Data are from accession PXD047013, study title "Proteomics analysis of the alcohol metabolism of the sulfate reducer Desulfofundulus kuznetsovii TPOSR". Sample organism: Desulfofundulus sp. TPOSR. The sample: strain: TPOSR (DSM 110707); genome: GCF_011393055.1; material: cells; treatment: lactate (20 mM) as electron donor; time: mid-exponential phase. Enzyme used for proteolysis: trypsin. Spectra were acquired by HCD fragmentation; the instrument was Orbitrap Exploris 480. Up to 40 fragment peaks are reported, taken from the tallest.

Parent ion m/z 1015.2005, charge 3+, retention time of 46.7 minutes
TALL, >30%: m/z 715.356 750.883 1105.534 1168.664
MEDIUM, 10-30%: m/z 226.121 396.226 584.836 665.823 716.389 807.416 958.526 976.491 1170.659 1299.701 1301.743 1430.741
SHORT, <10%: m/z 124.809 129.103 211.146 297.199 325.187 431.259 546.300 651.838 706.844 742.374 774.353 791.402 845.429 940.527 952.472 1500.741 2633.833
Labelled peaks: 431.259 [y4] | 716.389 [y7 +GLD] | 845.429 [y8 +E] | 958.526 [y9 +L] | 1168.664 [y11 +PI] | 584.836 [y11^2+] | 1299.701 [y12 +M] | 1430.741 [y13 +M] | 791.402 [b6] | 976.491 [b8 +GQ] | 1105.534 [b9 +E] | 665.823 [b11^2+ +PQ] | 715.356 [b12^2+ +V] | 1500.741 [b13 +A] | 750.883 [b13^2+] | 807.416 [b14^2+ +I] | 129.103 [y1-H2O] | 940.527 [y9-H2O] | 325.187 [b3-H2O] | 706.844 [b12-NH3^2+] | 742.374 [b13-NH3^2+] | 211.146 [PI internal] | 226.121 [PQ internal] | 396.226 [PQVA internal]
Match: TLQREYGQEPQVAIMMPILEGLDGVQK, confident
Calculated mass: 3042.5518 Da
Precursor error: +9.1 ppm
Share of listed intensity explained: 86%
Cleavages seen: 13 of 26
Neutral mass: 3042.580 Da
Order taken from the database: T1-Y6, G7-Q8, P10-Q11, P17-I18, G21-D23, G24-K27